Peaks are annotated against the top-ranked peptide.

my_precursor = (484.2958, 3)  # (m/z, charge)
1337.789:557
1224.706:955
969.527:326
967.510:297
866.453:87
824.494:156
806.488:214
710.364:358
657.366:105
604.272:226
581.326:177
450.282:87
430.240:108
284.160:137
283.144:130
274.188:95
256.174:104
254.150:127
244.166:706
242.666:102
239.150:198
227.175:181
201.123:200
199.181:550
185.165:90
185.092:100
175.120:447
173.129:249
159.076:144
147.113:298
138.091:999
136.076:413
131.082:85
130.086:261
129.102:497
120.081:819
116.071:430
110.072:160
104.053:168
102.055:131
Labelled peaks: 175.120 [y1 +R] | 274.188 [y2 +V] | 242.666 [y4(2+) +PL] | 1224.706 [y11] | 1337.789 [y12 +L] | 227.175 [b2 +IL] | 824.494 [b8] | 806.488 [b8-H2O] | 199.181 [a2]
Assignment: ILVRPSGTE[Methyl]PLVR
Probability correct: 90%
Formula: C65H115N19O18 | Precursor error: -0.8 ppm | Bond coverage: 6 of 12 | Organism: Bacillus subtilis | Observed mass: 1449.866 Da | Residues whose order the peaks leave open: V3-T8, P10-L11

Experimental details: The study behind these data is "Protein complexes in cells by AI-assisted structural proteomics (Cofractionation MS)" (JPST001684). The specimen is from Bacillus subtilis subsp. subtilis str. 168. Recorded for this sample: strain: 168. enzyme=trypsin. Instrument = Q Exactive.